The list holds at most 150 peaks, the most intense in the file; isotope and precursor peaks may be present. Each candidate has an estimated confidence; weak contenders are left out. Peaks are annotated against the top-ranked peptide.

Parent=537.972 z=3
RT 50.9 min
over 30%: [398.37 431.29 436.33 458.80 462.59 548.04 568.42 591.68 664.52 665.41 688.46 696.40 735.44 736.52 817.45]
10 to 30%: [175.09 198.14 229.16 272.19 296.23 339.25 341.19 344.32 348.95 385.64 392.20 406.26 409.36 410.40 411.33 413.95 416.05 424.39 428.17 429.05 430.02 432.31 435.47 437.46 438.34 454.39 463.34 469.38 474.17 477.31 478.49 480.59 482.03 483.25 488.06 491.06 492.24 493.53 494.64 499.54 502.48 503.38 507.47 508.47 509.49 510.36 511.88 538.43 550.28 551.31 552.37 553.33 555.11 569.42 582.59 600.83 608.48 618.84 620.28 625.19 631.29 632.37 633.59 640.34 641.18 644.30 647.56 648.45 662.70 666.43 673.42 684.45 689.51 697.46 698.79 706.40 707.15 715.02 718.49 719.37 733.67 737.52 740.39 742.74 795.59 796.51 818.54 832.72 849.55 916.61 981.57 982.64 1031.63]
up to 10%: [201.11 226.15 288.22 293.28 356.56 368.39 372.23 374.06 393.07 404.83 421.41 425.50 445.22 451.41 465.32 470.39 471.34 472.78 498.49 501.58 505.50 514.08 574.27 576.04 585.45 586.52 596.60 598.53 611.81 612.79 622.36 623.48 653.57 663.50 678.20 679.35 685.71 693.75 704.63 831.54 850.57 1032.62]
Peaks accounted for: y4 at 431.29, y7 +GLS at 688.46, y8 +E at 817.45, y8^2 at 409.36, y9 +V at 916.61, y9^2 at 458.80, b3 +[+27.9949]-ALK at 341.19, b4 +Q at 469.38, b5 +V at 568.42, b6 +Q at 696.40, b7 +V at 795.59, b7^2 at 398.37, b8^2 +E at 462.59, b9 +G at 981.57, b10^2 +L at 548.04, b11^2 +S at 591.68, b14^2 +GNI at 733.67, y4+i at 432.31, b4+i at 470.39, b5+i at 569.42, y7+i at 689.51, b6+i at 697.46, b7+i at 796.51, y8+i at 818.54
Assignment: [+27.9949]-ALKQVQVEGLSGNIK - possible, 60%; ALK[+27.9949]QVQVEGLSGNIK - unlikely, 25%; none of these - unlikely, 15%

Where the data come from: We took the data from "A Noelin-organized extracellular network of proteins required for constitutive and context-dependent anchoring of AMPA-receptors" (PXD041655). The study covers Mus musculus and Rattus norvegicus. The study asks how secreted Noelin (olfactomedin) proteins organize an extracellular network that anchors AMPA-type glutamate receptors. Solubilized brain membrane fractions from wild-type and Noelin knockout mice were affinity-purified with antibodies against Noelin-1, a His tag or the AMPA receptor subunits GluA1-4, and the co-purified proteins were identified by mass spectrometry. Recorded for this sample: method: Orbitrap Elite, nanoLC-MS/MS, CID top-10, positive; genotype: Noelin-1/2/3 triple knockout; treatment: affinity purification with anti-GluA1-4 antibody mix. Protein digestion was performed with trypsin. Acquired with CID fragmentation. Fragment m/z values are accurate only to about 0.5.